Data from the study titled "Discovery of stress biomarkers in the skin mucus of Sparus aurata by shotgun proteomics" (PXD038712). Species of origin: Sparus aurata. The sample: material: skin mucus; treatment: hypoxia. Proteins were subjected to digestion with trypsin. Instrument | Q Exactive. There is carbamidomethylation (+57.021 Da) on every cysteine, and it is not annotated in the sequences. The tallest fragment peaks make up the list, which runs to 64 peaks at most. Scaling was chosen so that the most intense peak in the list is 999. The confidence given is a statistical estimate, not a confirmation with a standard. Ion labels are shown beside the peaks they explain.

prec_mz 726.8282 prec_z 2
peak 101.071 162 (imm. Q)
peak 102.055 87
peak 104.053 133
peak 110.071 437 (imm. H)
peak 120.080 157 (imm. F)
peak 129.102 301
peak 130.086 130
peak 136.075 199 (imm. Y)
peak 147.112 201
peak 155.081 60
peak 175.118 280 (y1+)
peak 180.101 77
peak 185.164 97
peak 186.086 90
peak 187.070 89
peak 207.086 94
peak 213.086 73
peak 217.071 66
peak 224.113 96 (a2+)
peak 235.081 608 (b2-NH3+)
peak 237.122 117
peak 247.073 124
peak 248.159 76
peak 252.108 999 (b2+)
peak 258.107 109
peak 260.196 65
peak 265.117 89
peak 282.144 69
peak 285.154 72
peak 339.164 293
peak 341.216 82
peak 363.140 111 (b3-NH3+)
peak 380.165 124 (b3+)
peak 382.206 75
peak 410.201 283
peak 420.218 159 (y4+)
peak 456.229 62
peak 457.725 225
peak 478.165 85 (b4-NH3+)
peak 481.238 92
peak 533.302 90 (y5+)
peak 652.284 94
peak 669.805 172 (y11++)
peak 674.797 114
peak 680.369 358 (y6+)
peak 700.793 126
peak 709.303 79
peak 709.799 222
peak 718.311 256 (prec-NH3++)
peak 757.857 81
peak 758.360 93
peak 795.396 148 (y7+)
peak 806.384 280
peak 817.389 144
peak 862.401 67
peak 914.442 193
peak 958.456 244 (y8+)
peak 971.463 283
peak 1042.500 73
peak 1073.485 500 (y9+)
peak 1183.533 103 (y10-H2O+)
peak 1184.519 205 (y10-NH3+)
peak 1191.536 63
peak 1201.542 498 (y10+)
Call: NHQDYDFISGTR
Match probability: 99%
Chemical formula: C62H89N19O22
Matched intensity: 53%
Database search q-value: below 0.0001
Organism: Sparus aurata